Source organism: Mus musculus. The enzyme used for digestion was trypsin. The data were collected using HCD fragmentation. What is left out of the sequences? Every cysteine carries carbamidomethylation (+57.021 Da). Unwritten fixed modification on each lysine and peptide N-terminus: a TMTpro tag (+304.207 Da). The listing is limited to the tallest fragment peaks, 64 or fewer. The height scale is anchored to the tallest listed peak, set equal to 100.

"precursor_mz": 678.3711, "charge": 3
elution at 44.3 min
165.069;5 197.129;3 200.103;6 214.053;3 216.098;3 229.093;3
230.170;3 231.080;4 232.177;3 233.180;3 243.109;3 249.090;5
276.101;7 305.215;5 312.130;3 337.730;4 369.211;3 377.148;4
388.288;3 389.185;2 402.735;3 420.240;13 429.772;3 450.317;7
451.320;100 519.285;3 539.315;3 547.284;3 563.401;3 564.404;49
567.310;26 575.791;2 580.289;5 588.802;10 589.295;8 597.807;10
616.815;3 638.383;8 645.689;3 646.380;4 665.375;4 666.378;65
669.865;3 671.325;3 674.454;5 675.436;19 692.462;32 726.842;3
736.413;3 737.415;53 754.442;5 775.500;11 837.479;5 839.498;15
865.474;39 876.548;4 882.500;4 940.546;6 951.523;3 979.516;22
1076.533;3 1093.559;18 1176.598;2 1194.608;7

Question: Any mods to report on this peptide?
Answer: Yes. To be listed: oxidation on M9.

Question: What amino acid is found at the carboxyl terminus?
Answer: Lysine, K.

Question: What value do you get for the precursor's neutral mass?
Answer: Computed: 2032.091 Da. Method: (m/z − 1.00728) × 3.

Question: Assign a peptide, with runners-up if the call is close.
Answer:
#1 DFVAQNNTM[Oxidation]QIK	99%

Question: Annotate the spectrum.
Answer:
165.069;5 [unassigned] 197.129;3 [unassigned] 200.103;6 [int AQ] 214.053;3 [unassigned] 216.098;3 [int NT] 229.093;3 [int NN]
230.170;3 [unassigned] 231.080;4 [int TM[Oxidation]-H2O] 232.177;3 [unassigned] 233.180;3 [unassigned] 243.109;3 [int QN] 249.090;5 [int TM[Oxidation]]
276.101;7 [int M[Oxidation]Q] 305.215;5 [cleaved tag] 312.130;3 [unassigned] 337.730;4 [unassigned] 369.211;3 [unassigned] 377.148;4 [int TM[Oxidation]Q]
388.288;3 [unassigned] 389.185;2 [int M[Oxidation]QI] 402.735;3 [unassigned] 420.240;13 [b1] 429.772;3 [unassigned] 450.317;7 [unassigned]
451.320;100 [y1] 519.285;3 [y6-NH3++] 539.315;3 [a2] 547.284;3 [unassigned] 563.401;3 [unassigned] 564.404;49 [y2]
567.310;26 [b2] 575.791;2 [unassigned] 580.289;5 [unassigned] 588.802;10 [unassigned] 589.295;8 [unassigned] 597.807;10 [unassigned]
616.815;3 [unassigned] 638.383;8 [a3] 645.689;3 [unassigned] 646.380;4 [unassigned] 665.375;4 [unassigned] 666.378;65 [b3]
669.865;3 [unassigned] 671.325;3 [unassigned] 674.454;5 [y3-H2O] 675.436;19 [y3-NH3] 692.462;32 [y3] 726.842;3 [unassigned]
736.413;3 [unassigned] 737.415;53 [b4] 754.442;5 [unassigned] 775.500;11 [y4-CH4SO] 837.479;5 [a5] 839.498;15 [y4]
865.474;39 [b5] 876.548;4 [y5-CH4SO] 882.500;4 [unassigned] 940.546;6 [y5] 951.523;3 [a6] 979.516;22 [b6]
1076.533;3 [b7-NH3] 1093.559;18 [b7] 1176.598;2 [b8-H2O] 1194.608;7 [b8]